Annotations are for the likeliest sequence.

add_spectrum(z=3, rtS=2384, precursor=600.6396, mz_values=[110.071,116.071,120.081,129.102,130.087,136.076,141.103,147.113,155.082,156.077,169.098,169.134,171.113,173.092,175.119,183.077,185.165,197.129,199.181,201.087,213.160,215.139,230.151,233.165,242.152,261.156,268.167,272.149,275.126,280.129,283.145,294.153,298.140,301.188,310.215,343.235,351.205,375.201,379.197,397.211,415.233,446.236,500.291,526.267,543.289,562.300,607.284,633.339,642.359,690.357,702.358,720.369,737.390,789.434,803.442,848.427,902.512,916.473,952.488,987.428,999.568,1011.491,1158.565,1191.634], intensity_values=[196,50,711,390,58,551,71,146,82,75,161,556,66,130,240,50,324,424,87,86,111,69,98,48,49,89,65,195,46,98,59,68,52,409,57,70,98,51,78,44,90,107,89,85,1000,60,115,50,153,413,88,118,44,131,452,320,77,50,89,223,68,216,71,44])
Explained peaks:
* 175.12 = y1 +R
* 375.20 = y3 +AE
* 446.24 = y4 +A
* 543.29 = y5 +P
* 272.15 = y5++
* 642.36 = y6 +V
* 789.43 = y7 +F
* 952.49 = y8 +Y
* 294.15 = b3 +GVH
* 607.28 = b6 +PES
* 720.37 = b7 +I
* 848.43 = b8 +Q
* 1011.49 = b9 +Y
* 1158.57 = b10 +F
* 526.27 = y5-NH3
* 702.36 = b7-H2O
* 129.10 = a2
* 141.10 = internal PA-CO
* 169.10 = internal PA
* 169.13 = internal VP-CO
* 197.13 = internal VP
* 242.15 = internal IQ
* 268.17 = internal VPA
* 110.07 = imm H
* 120.08 = imm F
* 136.08 = imm Y
Assignment: GVHPESIQYFVPAAER (prob. 99%)
Theoretical neutral mass: 1798.9002 Da; Precursor error: -1.8 ppm; Explained intensity: 59%; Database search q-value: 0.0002; Measured neutral mass: 1798.897 Da; Residues the ladder does not order: G1-H3, P4-S6, A14-E15
Likely interfering peptide: EAPVIGAFNPGK (2+), giving y1 147.11, b2 201.09, b3 298.14, y3 301.19, b4 397.21, y4 415.23, y5 562.30, y6 633.34, y7 690.36, y8 803.44, y9 902.51, y10 999.57

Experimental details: The biological material was derived from Triticum aestivum. Recorded for this sample: material: protoplasts; genotype: transient expression of TaSGT1-GFP; treatment: bait TaSGT1-GFP; time: 16 h after transfection; extract: immunoprecipitation eluate. Cleavage enzyme: trypsin. Ions fragmented via HCD.